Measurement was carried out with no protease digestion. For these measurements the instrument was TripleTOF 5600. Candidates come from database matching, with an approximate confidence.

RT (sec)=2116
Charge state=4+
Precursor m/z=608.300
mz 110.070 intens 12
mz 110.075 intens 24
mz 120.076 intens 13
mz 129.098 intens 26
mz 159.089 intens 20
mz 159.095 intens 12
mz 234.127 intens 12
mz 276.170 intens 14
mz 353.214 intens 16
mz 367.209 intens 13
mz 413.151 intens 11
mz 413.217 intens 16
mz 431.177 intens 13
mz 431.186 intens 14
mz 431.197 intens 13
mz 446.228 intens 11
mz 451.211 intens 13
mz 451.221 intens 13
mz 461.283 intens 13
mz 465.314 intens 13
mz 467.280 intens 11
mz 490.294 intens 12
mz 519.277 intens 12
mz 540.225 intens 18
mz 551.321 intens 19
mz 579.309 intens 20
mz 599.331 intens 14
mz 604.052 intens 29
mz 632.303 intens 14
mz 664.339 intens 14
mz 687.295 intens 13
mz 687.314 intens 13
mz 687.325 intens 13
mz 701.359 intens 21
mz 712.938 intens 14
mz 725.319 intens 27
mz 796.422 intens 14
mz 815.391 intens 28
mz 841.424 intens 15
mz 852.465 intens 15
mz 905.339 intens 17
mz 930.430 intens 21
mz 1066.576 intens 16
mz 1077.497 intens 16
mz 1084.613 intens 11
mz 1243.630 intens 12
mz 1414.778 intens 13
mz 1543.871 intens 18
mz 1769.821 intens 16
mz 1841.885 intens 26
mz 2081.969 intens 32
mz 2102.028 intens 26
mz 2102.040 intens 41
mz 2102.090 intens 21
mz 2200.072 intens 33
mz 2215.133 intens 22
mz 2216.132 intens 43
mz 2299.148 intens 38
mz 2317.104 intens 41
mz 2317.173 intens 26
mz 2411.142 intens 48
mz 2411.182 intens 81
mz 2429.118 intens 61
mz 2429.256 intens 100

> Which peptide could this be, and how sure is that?
(ac)-ATNFLAHEKIWFDKFKYDD (confidence 0.98)

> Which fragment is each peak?
110.07,Imm-H
159.09,Imm-W
540.23,y4
604.05,precursor-NH3^4
632.30,y9^2
687.30,y5
701.36,y16^3
815.39,y6
930.43,y7
1077.50,y8
1841.89,y14
2102.04,y16
2216.13,y17
2299.15,y18-H2O
2317.10,y18

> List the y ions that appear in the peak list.
y4, y5, y6, y7, y8, y9, y14, y16, y17 and y18.

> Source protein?
Elongation factor 1-delta (EEF1D, P29692), residues 2 to 20.

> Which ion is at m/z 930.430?
m/z 930.430 = y7; the last 7 residues (DKFKYDD), charge 1+.